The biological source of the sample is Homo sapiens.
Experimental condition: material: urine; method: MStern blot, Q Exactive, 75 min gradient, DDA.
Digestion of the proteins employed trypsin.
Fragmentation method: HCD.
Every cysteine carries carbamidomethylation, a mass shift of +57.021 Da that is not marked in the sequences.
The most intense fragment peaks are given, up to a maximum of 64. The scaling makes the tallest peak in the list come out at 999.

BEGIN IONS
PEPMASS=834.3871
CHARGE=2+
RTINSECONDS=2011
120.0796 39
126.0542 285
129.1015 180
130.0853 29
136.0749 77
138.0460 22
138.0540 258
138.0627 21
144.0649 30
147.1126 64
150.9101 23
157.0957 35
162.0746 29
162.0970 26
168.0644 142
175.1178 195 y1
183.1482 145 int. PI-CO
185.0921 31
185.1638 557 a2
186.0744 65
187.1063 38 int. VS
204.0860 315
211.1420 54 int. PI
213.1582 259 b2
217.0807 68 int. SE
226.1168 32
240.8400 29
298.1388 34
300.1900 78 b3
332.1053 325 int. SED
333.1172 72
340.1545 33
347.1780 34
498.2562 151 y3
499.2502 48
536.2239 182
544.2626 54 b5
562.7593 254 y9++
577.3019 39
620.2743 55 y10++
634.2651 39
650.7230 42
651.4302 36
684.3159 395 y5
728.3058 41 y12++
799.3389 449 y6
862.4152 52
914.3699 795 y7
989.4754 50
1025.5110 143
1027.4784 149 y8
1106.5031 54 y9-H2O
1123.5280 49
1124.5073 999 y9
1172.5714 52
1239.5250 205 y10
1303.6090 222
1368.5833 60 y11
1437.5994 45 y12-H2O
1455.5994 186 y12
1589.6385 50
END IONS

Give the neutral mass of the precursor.
1666.760 Da, i.e. (m/z − 1.00728) × 2.

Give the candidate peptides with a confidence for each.
1) LVSEDPIN[+0.9840]DGEWHR, 0.99

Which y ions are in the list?
y1, y3, y5, y6, y7, y8, y9, y10, y11 and y12.

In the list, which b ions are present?
b2, b3 and b5.